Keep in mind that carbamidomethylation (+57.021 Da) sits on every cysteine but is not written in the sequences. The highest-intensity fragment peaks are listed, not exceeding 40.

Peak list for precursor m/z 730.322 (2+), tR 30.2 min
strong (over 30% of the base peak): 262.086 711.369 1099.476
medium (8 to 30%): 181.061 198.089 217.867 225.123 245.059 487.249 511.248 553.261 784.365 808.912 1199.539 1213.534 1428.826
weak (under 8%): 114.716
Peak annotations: 198.089 (b2-CH4SO), 245.059 (b2-NH3), 262.086 (b2), 553.261 (y4), 1099.476 (y9)
Possible identities:
  NM(+15.99)VSTQTEYENK (90%)
Chemical formula: C59H94N16O25S
Calculated monoisotopic mass: 1458.6297 Da
Matched intensity: 43%
Bond coverage: 3 of 11
Taxon: Drosophila melanogaster
Neutral mass: 1458.629 Da
Residues the ladder does not order: N1-M2, S4-E8, Y9-K12

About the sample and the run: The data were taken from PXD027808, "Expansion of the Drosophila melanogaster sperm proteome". Taxon: Drosophila melanogaster. Conditions of this sample: strain: w1118; material: sperm from seminal vesicles; time: 7 days old; medium: cornmeal medium. For digestion, trypsin was used. Instrument for these spectra: Q Exactive.